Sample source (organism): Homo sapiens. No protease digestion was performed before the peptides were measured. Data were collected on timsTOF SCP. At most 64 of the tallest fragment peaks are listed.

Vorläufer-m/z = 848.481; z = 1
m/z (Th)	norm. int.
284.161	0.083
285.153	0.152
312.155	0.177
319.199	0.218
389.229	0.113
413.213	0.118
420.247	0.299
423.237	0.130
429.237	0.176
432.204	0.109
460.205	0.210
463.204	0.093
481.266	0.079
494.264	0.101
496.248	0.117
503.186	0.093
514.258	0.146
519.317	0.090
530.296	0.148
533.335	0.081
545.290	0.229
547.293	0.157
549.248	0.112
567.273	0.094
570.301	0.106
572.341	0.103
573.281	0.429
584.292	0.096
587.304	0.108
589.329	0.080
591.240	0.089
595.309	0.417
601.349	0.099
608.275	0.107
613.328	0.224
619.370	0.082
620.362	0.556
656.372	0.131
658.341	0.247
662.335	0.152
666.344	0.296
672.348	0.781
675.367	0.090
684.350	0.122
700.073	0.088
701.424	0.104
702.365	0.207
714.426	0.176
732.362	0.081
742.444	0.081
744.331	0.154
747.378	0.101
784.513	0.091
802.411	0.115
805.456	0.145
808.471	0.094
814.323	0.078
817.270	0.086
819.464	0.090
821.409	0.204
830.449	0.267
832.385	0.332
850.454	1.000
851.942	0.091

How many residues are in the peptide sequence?
8 residues in total.

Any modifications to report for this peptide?
Nope.

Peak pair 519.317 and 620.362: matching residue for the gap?
It works out to 101.045, which fits threonine (T) (residue mass 101.048).

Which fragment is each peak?
319.199  y3 +TAK
420.247  y4 +T
519.317  y5 +V
620.362  y6 +T
429.237  b4
702.365  b7 +TTA
613.328  b6-H2O
684.350  b7-H2O

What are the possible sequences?
* VETVTTAK - 99%